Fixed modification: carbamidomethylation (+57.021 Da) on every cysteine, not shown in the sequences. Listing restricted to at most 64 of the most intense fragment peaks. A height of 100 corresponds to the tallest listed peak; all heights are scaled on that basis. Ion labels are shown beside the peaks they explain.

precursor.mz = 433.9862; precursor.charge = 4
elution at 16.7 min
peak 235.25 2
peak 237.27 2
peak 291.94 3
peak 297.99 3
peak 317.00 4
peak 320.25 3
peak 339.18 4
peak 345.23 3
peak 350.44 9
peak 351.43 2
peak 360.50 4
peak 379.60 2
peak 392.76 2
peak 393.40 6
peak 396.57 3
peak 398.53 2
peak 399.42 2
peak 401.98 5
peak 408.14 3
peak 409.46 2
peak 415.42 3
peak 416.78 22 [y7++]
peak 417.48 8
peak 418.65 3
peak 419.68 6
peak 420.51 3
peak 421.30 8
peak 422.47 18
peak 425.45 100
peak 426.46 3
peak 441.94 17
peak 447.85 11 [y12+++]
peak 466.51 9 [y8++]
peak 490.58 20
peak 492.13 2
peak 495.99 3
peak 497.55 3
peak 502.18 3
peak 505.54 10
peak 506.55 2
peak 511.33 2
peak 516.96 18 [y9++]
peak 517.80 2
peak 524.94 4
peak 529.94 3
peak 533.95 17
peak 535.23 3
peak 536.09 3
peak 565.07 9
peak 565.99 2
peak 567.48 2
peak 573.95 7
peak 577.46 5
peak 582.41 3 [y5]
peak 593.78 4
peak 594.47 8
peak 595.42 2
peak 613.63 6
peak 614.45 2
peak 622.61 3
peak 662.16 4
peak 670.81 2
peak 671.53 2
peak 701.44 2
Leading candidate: KTYPPNTVIHHNVGR
Match confidence: firm
Other candidates: n/a
Monoisotopic mass: 1731.9169 Da | Matched intensity: 15% | Neutral mass: 1731.916 Da | Order taken from the database: K1-Y3, P4-N6, I9-H10, H11-R15

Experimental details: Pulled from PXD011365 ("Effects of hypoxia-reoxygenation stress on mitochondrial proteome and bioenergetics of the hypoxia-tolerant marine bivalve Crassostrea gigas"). Sampled organism(s): Magallana gigas. Conditions of this sample: material: gill mitochondria; extract: phosphoprotein-enriched mitochondrial proteins. Digestion enzyme: trypsin. Fragmentation technique: CID. The fragment scans are low resolution (about ±0.5 m/z).